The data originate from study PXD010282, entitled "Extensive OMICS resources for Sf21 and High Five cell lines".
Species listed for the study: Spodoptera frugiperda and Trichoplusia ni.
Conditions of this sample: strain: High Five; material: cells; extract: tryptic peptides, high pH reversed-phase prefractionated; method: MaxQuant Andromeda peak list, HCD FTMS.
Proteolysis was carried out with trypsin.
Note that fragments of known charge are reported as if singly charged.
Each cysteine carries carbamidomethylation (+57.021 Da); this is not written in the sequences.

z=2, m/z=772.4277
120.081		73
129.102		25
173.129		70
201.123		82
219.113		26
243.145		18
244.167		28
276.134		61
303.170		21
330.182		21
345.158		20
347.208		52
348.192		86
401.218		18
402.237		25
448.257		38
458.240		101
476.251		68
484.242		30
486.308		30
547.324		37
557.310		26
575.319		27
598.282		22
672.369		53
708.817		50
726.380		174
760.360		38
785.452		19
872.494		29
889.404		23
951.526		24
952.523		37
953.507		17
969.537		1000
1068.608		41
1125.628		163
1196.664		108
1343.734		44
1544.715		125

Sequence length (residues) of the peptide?
A total of 15 residues.

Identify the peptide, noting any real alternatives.
SLFAGVPSLGENKPK - 99%

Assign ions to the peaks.
244.167 [y2]; 486.308 [y4]; 785.452 [y7]; 969.537 [y9]; 1068.608 [y10]; 1125.628 [y11]; 1196.664 [y12]; 1343.734 [y13]; 201.123 [b2]; 348.192 [b3]; 476.251 [b5]; 575.319 [b6]; 672.369 [b7]; 872.494 [b9]; 129.102 [y1-H2O]; 951.526 [y9-H2O]; 330.182 [b3-H2O]; 401.218 [b4-H2O]; 458.240 [b5-H2O]; 557.310 [b6-H2O]; 173.129 [a2]; 448.257 [a5]; 547.324 [a6]; 219.113 [int FA]; 243.145 [int NK]; 276.134 [int FAG]; 484.242 [int PSLGE]; 598.282 [int PSLGEN]; 120.081 [immonium F]